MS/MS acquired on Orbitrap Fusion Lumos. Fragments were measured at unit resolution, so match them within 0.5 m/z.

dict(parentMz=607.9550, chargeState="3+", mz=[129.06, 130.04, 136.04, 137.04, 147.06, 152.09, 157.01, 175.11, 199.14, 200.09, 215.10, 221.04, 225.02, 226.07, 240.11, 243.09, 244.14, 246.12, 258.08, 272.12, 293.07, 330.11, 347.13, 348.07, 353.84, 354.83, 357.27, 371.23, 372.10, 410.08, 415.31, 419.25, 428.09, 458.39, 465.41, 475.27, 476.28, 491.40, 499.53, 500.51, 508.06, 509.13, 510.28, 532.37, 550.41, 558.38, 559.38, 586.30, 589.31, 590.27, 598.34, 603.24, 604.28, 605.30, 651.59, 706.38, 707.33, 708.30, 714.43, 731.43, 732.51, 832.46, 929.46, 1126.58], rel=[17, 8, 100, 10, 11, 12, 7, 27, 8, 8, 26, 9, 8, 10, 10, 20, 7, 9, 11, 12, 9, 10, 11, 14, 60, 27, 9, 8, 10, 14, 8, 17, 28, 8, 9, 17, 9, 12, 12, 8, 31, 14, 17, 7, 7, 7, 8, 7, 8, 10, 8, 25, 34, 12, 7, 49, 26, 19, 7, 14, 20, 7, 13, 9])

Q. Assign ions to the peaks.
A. y1-H2O 157.01, y1 175.11, a2 215.10, b2-H2O 225.02, b2 243.09, y2 246.12, y3 347.13, b3 371.23, y8^2+ 465.41, y4 475.27, y5-NH3 586.30, b5 598.34, y5 603.24, y6-NH3 714.43, y6 731.43, y7 832.46, y8 929.46, y10-H3PO4 1126.58

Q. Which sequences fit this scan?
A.
* IEQNLQS(ph)PTQQQTAR (prob. 0.99)

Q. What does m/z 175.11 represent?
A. The peak at m/z 175.11 is the ion y1, which here means the last residue (R), charge 1+.